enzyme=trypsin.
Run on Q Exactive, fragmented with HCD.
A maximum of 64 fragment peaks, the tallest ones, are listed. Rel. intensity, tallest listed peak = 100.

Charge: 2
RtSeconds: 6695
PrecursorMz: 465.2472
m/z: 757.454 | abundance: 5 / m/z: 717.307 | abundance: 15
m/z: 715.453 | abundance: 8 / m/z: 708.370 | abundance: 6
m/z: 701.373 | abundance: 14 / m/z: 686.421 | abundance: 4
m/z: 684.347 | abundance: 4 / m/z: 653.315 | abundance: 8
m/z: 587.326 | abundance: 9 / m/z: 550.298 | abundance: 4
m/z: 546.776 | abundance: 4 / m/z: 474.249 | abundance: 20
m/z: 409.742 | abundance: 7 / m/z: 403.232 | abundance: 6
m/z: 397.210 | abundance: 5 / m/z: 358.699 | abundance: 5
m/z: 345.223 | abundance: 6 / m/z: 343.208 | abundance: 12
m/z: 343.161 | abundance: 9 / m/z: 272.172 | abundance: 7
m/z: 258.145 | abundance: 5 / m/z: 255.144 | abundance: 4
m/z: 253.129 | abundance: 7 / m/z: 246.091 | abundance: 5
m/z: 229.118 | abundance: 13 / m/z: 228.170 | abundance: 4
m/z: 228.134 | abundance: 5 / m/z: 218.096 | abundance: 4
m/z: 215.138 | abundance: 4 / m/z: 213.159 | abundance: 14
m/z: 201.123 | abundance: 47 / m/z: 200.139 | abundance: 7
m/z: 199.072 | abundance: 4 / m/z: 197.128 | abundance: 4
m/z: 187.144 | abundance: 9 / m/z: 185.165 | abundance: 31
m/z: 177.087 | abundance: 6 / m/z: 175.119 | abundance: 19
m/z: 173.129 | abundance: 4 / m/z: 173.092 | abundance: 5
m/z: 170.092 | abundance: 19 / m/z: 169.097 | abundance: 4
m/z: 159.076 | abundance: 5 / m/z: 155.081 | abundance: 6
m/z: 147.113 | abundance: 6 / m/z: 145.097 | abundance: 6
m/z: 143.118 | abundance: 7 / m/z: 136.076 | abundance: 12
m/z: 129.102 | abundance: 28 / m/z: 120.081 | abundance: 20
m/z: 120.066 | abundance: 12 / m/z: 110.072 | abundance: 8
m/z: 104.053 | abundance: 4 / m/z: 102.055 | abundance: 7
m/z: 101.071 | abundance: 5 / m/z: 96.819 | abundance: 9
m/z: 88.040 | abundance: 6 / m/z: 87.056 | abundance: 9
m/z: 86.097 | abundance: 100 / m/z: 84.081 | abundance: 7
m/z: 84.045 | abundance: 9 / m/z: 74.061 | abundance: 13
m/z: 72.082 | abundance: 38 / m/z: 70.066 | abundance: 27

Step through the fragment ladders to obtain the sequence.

The neutral mass is 928.480 Da for the 2+ precursor at m/z 465.2472.

The y ions, taken from the C-terminus, build up from water plus a proton (19.018):
y1 175.119: +156.101 = R
y2 272.172: +97.053 = P
y3 343.208: +71.036 = A
y4 474.249: +131.041 = M
y5 587.326: +113.077 = L/I
y6 701.373: +114.047 = N
Step from the final y ion to the whole peptide (MH+): 228.11 = tentatively D + L/I, or E + V, order unknown

b ladder, starting at 1.007 for a proton, read from the N-terminus:
b2 229.118: +228.111 = tentatively D + L/I, or E + V, or M + P, order unknown
b3 343.161: +114.043 = N

So far the sequence reads <228.111>NLMAPR, with masses in place of the unread parts. Read L as L or I.

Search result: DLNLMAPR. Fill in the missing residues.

228.111 Da is DL, whose residues add up to 228.111.
The peptide's calculated mass is 928.480 Da.

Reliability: 0.99
Fragment assignments: imm(P) 70.066, imm(L/I) 86.097, imm(N) 87.056, a1 88.040, imm(M) 104.053, internal-AP 169.097, y1 175.119, internal-LN-CO 200.139, a2 201.123, internal-LN 228.134, b2 229.118, y2-NH3 255.144, y2 272.172, b3 343.161, y3 343.208, y4 474.249, y5 587.326, y6-NH3 684.347, y6 701.373